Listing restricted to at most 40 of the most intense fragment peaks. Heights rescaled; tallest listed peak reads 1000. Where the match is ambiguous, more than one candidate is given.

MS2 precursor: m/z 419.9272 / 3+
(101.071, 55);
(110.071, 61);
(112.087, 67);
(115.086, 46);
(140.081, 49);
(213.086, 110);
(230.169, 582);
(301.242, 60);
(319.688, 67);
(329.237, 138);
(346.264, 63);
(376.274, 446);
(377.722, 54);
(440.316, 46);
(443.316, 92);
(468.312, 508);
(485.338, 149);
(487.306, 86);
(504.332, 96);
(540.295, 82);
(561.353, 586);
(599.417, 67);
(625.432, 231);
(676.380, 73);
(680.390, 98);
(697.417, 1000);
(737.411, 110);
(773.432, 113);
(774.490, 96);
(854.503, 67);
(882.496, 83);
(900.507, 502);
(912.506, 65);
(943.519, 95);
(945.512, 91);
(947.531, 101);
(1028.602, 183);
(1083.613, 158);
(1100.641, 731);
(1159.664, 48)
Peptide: [TMT6plex]-VRPDGQK[TMT6plex], almost certain, 99%
Modifications: a TMT 6/10/11-plex tag on the N-terminus and a TMT 6/10/11-plex tag on K7; Theoretical neutral mass: 1256.7607 Da; Precursor error: -0.7 ppm; Intensity explained: 62%; Bonds covered: 6 of 6; Peptide ends: one end was not made by the enzyme
Peak labels: 376.274 = y1, 504.332 = y2, 561.353 = y3, 676.380 = y4, 773.432 = y5, 329.237 = b1, 485.338 = b2, 697.417 = b4, 377.722 = b5²⁺, 882.496 = b6, 487.306 = y2-NH3, 912.506 = y6-NH3, 468.312 = b2-NH3, 680.390 = b4-NH3, 737.411 = b5-NH3, 301.242 = a1, 854.503 = a6, 213.086 = internal-PD, 101.071 = imm. Q, 112.087 = imm. R-NH3, 230.169 = intact tag

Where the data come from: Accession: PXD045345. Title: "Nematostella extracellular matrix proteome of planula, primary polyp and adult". Material from Nematostella vectensis was analysed. The sample: material: decellularized mesoglea (extracellular matrix). Proteolysis was carried out with trypsin. Instrument = Q Exactive.